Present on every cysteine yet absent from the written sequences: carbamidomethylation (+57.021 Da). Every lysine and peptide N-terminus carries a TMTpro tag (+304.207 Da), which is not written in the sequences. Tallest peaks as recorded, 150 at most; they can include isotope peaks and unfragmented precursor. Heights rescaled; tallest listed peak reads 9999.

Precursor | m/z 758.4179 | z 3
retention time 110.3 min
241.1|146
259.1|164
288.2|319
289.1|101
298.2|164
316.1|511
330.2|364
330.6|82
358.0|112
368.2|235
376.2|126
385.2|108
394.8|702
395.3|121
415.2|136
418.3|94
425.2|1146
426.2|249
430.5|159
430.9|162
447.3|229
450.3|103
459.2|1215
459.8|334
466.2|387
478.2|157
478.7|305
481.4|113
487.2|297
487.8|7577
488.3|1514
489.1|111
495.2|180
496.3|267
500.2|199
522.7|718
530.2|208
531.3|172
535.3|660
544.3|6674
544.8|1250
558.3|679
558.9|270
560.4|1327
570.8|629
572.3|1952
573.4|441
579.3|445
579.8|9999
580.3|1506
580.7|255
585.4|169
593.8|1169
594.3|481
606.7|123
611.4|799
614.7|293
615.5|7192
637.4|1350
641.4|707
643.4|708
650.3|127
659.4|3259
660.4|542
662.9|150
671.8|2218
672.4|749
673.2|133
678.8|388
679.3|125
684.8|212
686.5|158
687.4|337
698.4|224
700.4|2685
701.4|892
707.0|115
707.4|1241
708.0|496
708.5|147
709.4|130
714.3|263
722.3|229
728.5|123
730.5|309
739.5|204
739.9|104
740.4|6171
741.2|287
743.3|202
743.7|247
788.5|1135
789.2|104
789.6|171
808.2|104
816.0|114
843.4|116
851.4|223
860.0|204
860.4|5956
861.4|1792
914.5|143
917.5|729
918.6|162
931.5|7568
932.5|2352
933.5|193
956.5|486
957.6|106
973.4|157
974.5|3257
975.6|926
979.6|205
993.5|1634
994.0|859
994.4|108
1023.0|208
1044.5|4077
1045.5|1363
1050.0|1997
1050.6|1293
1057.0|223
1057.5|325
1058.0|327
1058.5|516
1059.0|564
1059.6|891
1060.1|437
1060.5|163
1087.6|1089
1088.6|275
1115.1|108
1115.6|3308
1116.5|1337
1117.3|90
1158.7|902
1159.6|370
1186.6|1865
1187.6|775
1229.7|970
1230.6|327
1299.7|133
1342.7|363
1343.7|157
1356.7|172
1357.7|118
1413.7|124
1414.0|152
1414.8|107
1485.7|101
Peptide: AALVEEGLAALACGAFHIR
How sure: 0.99
Alternatives: none
Modified residues: only the fixed ones
Elemental formula: C95[13C]7H166N26[15N]2O28S
Precursor mass error: -0.2 ppm
Cleavages seen: 17 of 18
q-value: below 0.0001
Protein match: Argininosuccinate synthase (argG, A0A291QN92)
Observed mass: 2272.232 Da
Explained peaks: 288.2 (y2), 425.2 (y3), 426.2 (y3 isotope), 447.3 (b2), 466.2 (y8++), 487.8 (b7++), 522.7 (y9++), 544.3 (b8++), 558.3 (y10++), 560.4 (b3), 570.8 (b9-H2O++), 572.3 (y4), 573.4 (y4 isotope), 579.8 (b9++), 593.8 (y11++), 615.5 (b10++), 643.4 (y5), 659.4 (b4), 660.4 (b4 isotope), 671.8 (b11++), 678.8 (y13++), 698.4 (b12-H2O++), 700.4 (y6), 701.4 (y6 isotope), 707.4 (b12++), 743.3 (y14++), 788.5 (b5), 860.4 (y7), 861.4 (y7 isotope), 917.5 (b6), 918.6 (b6 isotope), 931.5 (y8), 932.5 (y8 isotope), 956.5 (b7-H2O), 957.6 (b7-H2O isotope), 974.5 (b7), 975.6 (b7 isotope), 993.5 (b17++), 1044.5 (y9), 1045.5 (y9 isotope), 1050.0 (b18++), 1059.6 (a8), 1087.6 (b8), 1088.6 (b8 isotope), 1115.6 (y10), 1116.5 (y10 isotope), 1158.7 (b9), 1159.6 (b9 isotope), 1186.6 (y11), 1187.6 (y11 isotope), 1229.7 (b10), 1230.6 (b10 isotope), 1342.7 (b11), 1343.7 (b11 isotope)

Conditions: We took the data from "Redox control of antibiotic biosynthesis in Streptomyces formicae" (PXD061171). Sampled organism(s): Streptomyces formicae. Recorded for this sample: material: whole-cell biomass; medium: SFM agar; time: 5 days growth. The peptides come from proteins digested with trypsin. Instrument: Orbitrap Eclipse; fragmentation: CID. Fragment m/z values are accurate only to about 0.5.